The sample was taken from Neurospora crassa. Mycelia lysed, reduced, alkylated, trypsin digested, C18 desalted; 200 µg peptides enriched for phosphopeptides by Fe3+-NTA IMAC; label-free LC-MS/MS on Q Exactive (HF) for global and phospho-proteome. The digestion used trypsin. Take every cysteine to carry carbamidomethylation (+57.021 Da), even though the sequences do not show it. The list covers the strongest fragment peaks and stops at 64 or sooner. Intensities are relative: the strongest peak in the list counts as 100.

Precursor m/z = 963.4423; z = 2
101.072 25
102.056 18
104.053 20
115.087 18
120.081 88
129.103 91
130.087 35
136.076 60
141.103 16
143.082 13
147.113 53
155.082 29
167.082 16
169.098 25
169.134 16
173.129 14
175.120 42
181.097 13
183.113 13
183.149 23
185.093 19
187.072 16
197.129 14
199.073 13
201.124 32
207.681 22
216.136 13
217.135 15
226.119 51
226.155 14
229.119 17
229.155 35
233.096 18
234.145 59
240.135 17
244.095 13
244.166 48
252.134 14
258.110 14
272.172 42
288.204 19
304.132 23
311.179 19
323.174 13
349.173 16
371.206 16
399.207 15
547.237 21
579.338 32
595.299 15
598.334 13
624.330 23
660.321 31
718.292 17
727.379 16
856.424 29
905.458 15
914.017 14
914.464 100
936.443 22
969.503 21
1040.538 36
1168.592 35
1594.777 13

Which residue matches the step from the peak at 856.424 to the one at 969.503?
Taking the difference yields 113.079, in agreement with leucine or isoleucine (L/I), residue mass 113.084.

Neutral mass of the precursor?
By the relation M = (m/z − 1.00728) × 2, M is 1924.870 Da.

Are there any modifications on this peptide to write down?
Yes, modified as follows: phosphorylation on S12.

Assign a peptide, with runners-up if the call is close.
1) RLQAEEELAQLS[+79.9663]EDSK	very strong

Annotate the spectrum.
Q immonium (101.072), E immonium (102.056), y1-H2O (129.103), y1-NH3 (130.087), y1 (147.113), y2-H2O (216.136), y2 (234.145), y3 (349.173), y5-H3PO4 (547.237), b5 (598.334), y6-H3PO4 (660.321), b6 (727.379), b7 (856.424), precursor-H3PO4(2+) (914.464), b8 (969.503), b9 (1040.538), b10 (1168.592), b14-H3PO4 (1594.777)

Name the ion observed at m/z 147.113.
At m/z 147.113: y1, corresponding to the last residue (K), charge 1+.

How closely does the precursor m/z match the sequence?
-4.1 ppm, based on a calculated m/z of 963.4462.

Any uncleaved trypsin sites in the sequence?
The missed-cleavage count is 1, with no cut after R1.

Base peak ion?
The signal at m/z 914.464 is annotated precursor-H3PO4(2+): the whole peptide after loss of phosphoric acid.